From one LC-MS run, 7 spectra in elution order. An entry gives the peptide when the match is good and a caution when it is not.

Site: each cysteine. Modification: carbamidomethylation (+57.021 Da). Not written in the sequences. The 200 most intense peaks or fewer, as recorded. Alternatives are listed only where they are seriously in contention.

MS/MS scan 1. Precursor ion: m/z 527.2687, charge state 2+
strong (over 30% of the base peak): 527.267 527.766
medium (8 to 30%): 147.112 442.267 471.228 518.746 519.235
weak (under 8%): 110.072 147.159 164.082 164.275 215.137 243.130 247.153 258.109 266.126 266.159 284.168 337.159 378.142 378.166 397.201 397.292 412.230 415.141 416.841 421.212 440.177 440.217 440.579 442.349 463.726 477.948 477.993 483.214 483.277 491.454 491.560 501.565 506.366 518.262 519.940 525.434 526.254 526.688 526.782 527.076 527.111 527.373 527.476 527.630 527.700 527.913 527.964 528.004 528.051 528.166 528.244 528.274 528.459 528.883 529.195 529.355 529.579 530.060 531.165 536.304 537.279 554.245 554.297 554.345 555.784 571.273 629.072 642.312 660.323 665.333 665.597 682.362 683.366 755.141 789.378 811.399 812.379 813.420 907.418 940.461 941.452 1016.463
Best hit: LEEQAAQHK
Chance of being right: 0.99
Other contenders: nothing close
Modified residues: none
Elemental formula: C44H72N14O16
Intensity explained: 52%
Measured neutral mass: 1052.523 Da
Labelled peaks: 110.072 Imm-H | 147.112 y1 | 215.137 a2 | 243.130 b2 | 258.109 int EQ | 266.126 int QH | 266.159 y2-18 | 284.168 y2 | 337.159 int AQH | 397.201 y7-18^2+ | 412.230 y3 | 483.214 b4-17 | 483.277 y4 | 518.262 precursor-18^2+ | 518.746 precursor-17^2+ | 527.267 precursor^2+ | 537.279 y5-17 | 554.245 b5-17 | 554.297 y5 | 571.273 b5 | 642.312 b6 | 665.333 y6-17 | 682.362 y6 | 683.366 y6 isotope | 811.399 y7 | 907.418 b8 | 940.461 y8

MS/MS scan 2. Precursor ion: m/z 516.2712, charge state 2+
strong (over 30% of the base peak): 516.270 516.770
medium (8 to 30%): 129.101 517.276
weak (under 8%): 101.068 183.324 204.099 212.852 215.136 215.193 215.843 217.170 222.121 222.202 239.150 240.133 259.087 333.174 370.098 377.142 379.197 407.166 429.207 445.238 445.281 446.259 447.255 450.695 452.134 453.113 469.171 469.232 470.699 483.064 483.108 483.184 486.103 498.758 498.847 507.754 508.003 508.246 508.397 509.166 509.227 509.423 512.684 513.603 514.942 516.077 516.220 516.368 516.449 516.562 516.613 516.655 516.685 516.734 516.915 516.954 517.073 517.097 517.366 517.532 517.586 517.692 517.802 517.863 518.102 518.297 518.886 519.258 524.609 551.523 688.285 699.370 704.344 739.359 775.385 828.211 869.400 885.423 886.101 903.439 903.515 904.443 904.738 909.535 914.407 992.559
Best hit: KQAEEIGEK
Chance of being right: 0.99
Other contenders: nothing close
Modified residues: none
Elemental formula: C43H74N12O17
Intensity explained: 47%
Measured neutral mass: 1030.528 Da
Labelled peaks: 129.101 y1-18 | 239.150 b2-18 | 240.133 b2-17 | 333.174 y3 | 379.197 y7-18^2+ | 446.259 y4 | 507.754 precursor-17^2+ | 516.270 precursor^2+ | 699.370 b6 | 704.344 y6 | 739.359 b7-17 | 775.385 y7 | 885.423 b8 | 903.439 y8 | 904.443 y8 isotope

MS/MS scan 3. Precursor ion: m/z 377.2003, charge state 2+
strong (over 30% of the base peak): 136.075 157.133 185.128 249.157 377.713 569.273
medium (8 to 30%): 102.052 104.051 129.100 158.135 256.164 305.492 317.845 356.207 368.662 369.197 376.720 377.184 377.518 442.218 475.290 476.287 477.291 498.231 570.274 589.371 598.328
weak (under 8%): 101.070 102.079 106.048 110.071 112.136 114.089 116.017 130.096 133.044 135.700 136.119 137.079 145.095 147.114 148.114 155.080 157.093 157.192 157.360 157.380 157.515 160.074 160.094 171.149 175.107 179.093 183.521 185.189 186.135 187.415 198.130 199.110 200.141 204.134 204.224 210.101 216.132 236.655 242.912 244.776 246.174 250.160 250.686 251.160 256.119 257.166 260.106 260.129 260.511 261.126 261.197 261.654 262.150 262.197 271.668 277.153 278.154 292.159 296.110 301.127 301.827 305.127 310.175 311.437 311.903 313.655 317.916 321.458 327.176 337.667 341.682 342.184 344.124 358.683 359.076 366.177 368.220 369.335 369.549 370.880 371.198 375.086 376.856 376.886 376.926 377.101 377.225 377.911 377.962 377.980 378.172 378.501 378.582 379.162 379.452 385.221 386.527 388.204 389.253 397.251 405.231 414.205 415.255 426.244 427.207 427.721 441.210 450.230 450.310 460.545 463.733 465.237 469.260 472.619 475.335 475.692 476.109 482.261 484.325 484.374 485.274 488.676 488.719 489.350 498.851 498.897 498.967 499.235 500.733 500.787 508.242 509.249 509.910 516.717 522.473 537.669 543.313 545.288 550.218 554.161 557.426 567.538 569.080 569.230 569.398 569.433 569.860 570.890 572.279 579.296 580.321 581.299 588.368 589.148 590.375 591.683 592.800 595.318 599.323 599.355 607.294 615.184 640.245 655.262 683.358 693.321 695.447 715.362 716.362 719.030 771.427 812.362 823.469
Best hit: ALAMGYK
Chance of being right: 0.50
Other contenders: AIAGMYK (confidence 0.05)
More than one peptide fits the precursor and some of the fragments.
Measured neutral mass: 752.386 Da
Labelled peaks, taking the likeliest candidate: 104.051 Imm-M | 129.100 y1-18 | 136.075 Imm-Y | 137.079 Imm-Y isotope | 147.114 y1 | 157.133 a2 | 185.128 b2 | 256.164 b3 | 257.166 b3 isotope | 260.106 int AMG | 310.175 y2 | 341.682 y6^2+ | 369.197 b4-18 | 498.231 y4 | 569.273 y5 | 579.296 a6 | 607.294 b6

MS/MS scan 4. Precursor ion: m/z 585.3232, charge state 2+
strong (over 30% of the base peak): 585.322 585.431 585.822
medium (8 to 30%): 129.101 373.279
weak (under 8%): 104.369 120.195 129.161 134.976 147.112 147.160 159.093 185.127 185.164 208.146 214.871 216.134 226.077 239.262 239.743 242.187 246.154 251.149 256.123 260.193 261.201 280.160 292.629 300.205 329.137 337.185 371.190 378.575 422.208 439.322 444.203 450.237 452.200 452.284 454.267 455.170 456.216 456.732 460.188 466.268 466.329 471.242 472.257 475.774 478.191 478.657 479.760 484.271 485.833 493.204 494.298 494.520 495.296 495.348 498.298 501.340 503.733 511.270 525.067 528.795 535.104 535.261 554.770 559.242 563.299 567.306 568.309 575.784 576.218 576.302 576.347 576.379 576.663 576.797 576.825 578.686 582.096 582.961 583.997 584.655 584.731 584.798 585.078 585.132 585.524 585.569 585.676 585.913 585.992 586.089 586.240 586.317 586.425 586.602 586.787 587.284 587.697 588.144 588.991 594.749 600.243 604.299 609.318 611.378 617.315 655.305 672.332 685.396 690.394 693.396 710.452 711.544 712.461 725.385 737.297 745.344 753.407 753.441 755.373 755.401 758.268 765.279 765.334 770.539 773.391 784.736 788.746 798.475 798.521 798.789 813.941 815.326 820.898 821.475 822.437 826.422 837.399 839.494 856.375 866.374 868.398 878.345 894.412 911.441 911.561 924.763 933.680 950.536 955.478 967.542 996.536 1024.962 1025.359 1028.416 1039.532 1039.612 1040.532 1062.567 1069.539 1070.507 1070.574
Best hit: MAQEVLTHLK
Chance of being right: 0.99
Other contenders: nothing close
Modified residues: none
Elemental formula: C51H88N14O15S
Intensity explained: 11%
Measured neutral mass: 1168.632 Da
Labelled peaks: 129.101 y1-18 | 147.112 y1 | 260.193 y2 | 460.188 b4 | 475.774 y8-17^2+ | 484.271 y8^2+ | 498.298 y4 | 559.242 b5 | 576.302 precursor-18^2+ | 611.378 y5 | 655.305 b6-17 | 672.332 b6 | 710.452 y6 | 755.373 b7-18 | 773.391 b7 | 821.475 y7-18 | 839.494 y7 | 950.536 y8-17 | 967.542 y8

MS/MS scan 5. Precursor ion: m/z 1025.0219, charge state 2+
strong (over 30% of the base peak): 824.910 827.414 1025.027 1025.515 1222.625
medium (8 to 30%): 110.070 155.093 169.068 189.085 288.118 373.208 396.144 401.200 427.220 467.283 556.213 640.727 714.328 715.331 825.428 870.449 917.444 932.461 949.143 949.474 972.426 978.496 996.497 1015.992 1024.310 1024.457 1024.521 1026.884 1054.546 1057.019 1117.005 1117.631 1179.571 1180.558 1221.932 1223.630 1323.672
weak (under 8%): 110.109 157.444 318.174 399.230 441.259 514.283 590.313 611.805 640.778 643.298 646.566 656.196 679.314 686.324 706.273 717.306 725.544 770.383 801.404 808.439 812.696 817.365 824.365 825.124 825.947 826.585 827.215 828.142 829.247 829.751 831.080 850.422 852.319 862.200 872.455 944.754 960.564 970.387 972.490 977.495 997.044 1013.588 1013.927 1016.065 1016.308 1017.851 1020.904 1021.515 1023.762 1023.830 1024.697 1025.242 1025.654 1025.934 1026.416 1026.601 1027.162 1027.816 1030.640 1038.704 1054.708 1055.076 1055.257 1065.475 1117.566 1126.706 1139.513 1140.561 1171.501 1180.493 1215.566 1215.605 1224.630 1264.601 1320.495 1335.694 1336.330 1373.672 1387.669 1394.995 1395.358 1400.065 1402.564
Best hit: SEALPTDLPAPSAPDLTEPK
Chance of being right: 0.90
Other contenders: nothing close
Modified residues: none
Elemental formula: C90H145N21O33
Intensity explained: 30%
Measured neutral mass: 2048.029 Da
Labelled peaks: 189.085 a2 | 288.118 b3 | 373.208 y3 | 401.200 b4 | 427.220 int LPTD | 611.805 y12^2+ | 714.328 b7 | 715.331 b7 isotope | 824.910 y16^2+ | 827.414 b8 | 870.449 y8 | 872.455 y17-18^2+ | 972.490 y19-18^2+ | 977.495 b10-18 | 1054.546 y10 | 1179.571 b12 | 1222.625 y12 | 1223.630 y12 isotope | 1224.630 y12 2nd isotope | 1335.694 y13

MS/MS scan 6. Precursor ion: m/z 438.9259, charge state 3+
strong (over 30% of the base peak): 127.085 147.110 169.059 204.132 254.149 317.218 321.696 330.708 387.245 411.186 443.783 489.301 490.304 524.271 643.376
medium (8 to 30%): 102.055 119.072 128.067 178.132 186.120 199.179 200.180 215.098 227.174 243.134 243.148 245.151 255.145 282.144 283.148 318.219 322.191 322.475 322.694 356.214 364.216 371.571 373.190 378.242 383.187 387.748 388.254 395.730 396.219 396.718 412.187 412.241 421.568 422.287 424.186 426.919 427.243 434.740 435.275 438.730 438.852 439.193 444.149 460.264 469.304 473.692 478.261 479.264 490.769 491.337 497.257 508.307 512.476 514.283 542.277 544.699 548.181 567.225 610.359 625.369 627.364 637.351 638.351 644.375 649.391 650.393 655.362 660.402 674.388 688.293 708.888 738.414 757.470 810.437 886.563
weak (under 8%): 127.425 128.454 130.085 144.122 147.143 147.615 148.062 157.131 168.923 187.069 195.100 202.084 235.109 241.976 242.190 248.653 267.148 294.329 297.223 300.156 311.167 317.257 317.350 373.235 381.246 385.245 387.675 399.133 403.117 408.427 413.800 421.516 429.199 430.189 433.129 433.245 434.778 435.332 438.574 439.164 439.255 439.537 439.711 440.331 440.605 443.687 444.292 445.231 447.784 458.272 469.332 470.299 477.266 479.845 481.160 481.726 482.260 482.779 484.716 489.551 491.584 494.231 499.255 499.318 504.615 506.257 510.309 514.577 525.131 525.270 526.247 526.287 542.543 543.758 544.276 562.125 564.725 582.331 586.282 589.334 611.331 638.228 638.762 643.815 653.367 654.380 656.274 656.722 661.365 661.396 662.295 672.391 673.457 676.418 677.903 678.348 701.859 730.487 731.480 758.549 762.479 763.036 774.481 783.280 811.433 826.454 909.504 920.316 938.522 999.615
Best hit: LDAEIVAAEKKK
Chance of being right: 0.65
Other contenders: nothing close
Measured neutral mass: 1313.756 Da
Labelled peaks: 102.055 Imm-E | 130.085 y1-17 | 147.110 y1 | 282.144 b3-18 | 283.148 b3-18 isotope | 300.156 b3 | 378.242 y7-18^2+ | 387.245 y7^2+ | 387.748 y7^2+ isotope | 411.186 b4-18 | 429.199 b4 | 433.245 precursor-17^3+ | 434.778 y8-18^2+ | 435.275 y8-17^2+ | 443.783 y8^2+ | 508.307 y9^2+ | 514.283 a5 | 524.271 b5-18 | 525.270 b5-18 isotope | 542.277 b5 | 886.563 y8

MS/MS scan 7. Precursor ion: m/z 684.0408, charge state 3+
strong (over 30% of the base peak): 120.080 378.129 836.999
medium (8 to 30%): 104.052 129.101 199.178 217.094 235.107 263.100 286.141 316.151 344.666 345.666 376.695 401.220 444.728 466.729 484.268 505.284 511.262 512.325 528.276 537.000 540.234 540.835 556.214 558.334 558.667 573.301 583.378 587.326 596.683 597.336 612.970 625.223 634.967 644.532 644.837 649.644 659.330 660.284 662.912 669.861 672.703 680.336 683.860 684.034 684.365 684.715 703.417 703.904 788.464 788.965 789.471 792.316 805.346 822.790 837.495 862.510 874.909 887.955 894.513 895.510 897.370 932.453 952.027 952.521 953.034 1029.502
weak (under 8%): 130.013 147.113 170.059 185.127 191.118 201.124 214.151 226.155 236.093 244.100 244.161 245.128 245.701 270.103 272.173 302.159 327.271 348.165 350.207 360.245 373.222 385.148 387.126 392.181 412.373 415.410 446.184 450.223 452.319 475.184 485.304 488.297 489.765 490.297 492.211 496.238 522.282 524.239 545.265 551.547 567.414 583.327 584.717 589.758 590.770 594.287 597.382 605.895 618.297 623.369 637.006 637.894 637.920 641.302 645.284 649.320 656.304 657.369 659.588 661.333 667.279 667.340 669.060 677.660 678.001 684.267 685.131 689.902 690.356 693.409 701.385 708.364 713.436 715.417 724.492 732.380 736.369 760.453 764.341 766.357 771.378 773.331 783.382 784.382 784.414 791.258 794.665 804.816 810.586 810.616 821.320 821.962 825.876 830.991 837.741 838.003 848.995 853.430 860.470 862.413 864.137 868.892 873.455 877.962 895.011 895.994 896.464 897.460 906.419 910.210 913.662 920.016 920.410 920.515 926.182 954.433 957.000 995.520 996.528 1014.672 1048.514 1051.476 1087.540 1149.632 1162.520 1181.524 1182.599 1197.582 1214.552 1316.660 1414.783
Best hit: FDDPGLMLM(ox)GFKPLVLLK
Chance of being right: 0.50
Other contenders: FDDPGLM(ox)LMGFKPLVLLK (confidence 0.40)
Too few site-determining ions to place the modification firmly.
Measured neutral mass: 2049.101 Da
Labelled peaks, taking the likeliest candidate: 104.052 Imm-M | 120.080 Imm-F | 129.101 y1-18 | 147.113 y1 | 235.107 a2 | 263.100 b2 | 373.222 int FKP | 378.129 b3 | 475.184 b4 | 558.334 y15^3+ | 558.667 y15^3+ isotope | 605.895 y11-64^2+ | 637.894 y11^2+ | 645.284 b6 | 659.330 int PGLMLM(ox) | 703.417 y12^2+ | 788.464 y14^2+ | 788.965 y14^2+ isotope | 789.471 y14^2+ 2nd isotope | 810.586 y7 | 836.999 y15^2+ | 837.495 y15^2+ isotope | 838.003 y15^2+ 2nd isotope | 862.510 y16-64^2+ | 894.513 y16^2+ | 895.011 y16^2+ isotope | 895.510 y16^2+ 2nd isotope | 952.027 y17^2+ | 952.521 b17^2+ | 1014.672 y9

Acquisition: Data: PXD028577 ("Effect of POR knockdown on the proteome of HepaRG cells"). Sample source (organism): Homo sapiens. Conditions of this sample: strain: HepaRG; material: differentiated HepaRG cells. Digestion: trypsin. These spectra were measured on 6550 iFunnel Q-TOF LC/MS.